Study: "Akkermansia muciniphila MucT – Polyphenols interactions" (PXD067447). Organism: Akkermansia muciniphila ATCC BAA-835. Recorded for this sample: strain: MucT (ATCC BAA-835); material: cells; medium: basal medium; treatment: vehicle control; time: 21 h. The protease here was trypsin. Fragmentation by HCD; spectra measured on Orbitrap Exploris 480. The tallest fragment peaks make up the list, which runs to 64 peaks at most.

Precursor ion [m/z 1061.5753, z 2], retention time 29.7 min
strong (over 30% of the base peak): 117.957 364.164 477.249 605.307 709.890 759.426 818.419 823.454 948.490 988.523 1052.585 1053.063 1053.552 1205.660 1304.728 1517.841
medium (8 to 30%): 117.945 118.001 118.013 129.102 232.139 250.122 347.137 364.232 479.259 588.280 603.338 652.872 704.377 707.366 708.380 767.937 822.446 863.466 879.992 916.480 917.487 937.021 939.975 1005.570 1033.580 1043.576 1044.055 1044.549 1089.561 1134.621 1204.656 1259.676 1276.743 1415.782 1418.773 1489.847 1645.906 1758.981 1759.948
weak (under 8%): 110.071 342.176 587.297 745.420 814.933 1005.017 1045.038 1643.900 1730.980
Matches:
#1 LLHDLDRGLTAVNVQLNCK (prob. 99%)
Mods: none | Chemical formula: C91H156N28O28S | Precursor error: -0.2 ppm | Bond coverage: 14 of 18 | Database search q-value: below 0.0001 | Protein match: Methylmalonyl-CoA mutase (Amuc_1984, B2UNS9) | Position in protein: 105-123 | Neutral mass: 2121.136 Da
Peak identities: [(250.12, "y2 +CK"), (364.16, "y3 +N"), (477.25, "y4 +L"), (605.31, "y5 +Q"), (704.38, "y6 +V"), (818.42, "y7 +N"), (917.49, "y8 +V"), (988.52, "y9 +A"), (1089.56, "y10 +T"), (1259.68, "y12 +GL"), (1415.78, "y13 +R"), (1643.90, "y15 +LD"), (822.45, "y15(2+)"), (948.49, "y17(2+) +HD"), (364.23, "b3 +LLH"), (479.26, "b4 +D"), (707.37, "b6 +LD"), (863.47, "b7 +R"), (1033.58, "b9 +GL"), (1134.62, "b10 +T"), (1205.66, "b11 +A"), (603.34, "b11(2+)"), (1304.73, "b12 +V"), (652.87, "b12(2+)"), (1418.77, "b13 +N"), (709.89, "b13(2+)"), (1517.84, "b14 +V"), (759.43, "b14(2+)"), (1645.91, "b15 +Q"), (823.45, "b15(2+)"), (1758.98, "b16 +L"), (879.99, "b16(2+)"), (937.02, "b17(2+) +N"), (129.10, "y1-H2O"), (347.14, "y3-NH3"), (588.28, "y5-NH3"), (939.98, "y17-NH3(2+)"), (814.93, "b15-NH3(2+)"), (1276.74, "a12"), (1489.85, "a14"), (1730.98, "a16"), (1053.06, "parent-NH3(2+)"), (342.18, "int(NVQ)"), (110.07, "H immonium")]